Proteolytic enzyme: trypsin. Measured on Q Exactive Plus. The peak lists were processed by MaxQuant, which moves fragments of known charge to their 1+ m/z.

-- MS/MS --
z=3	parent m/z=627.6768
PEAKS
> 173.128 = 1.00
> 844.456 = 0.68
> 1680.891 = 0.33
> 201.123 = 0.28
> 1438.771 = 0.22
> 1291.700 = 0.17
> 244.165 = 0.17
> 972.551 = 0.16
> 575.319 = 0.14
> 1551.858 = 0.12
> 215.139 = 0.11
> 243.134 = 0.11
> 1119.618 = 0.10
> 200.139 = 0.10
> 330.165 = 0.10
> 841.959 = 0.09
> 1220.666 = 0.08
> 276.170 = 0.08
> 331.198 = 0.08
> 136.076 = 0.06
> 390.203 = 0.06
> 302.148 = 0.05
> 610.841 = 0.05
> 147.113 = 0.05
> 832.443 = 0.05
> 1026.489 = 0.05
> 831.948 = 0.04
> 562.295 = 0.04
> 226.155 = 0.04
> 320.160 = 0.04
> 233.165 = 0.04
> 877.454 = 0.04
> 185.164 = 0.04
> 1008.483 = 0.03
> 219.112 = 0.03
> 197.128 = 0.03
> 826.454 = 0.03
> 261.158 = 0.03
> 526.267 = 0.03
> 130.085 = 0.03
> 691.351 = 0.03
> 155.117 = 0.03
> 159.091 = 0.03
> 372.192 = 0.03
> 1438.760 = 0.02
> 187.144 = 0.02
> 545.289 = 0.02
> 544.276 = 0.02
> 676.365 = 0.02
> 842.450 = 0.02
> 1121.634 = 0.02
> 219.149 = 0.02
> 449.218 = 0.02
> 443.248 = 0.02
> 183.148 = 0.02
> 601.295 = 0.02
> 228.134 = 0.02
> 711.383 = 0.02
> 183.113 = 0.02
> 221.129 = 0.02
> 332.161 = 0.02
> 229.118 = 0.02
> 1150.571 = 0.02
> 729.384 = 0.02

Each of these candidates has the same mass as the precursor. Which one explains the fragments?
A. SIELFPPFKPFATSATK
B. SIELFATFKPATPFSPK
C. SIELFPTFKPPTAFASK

Option B, SIELFATFKPATPFSPK.

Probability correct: 99%
Ion assignments:
  147.113 y1
  244.165 y2
  331.198 y3
  575.319 y5
  676.365 y6
  844.456 y8
  972.551 y9
  1119.618 y10
  1220.666 y11
  610.841 y11^2
  1291.700 y12
  1438.771 y13
  1551.858 y14
  1680.891 y15
  201.123 b2
  330.165 b3
  443.248 b4
  130.085 y1-17
  226.155 y2-18
  711.383 y13-17^2
  831.948 y15-18^2
  832.443 y15-17^2
  183.113 b2-18
  173.128 a2
  215.139 int(IE-28)
  219.112 int(FA)
  233.165 int(LF-28)
  243.134 int(IE)
  261.158 int(LF)
  276.170 int(FK)
  302.148 int(FAT-18)
  320.160 int(FAT)
  332.161 int(PFS)
  372.192 int(ELF-18)
  390.203 int(ELF)
  601.295 int(PATPFS)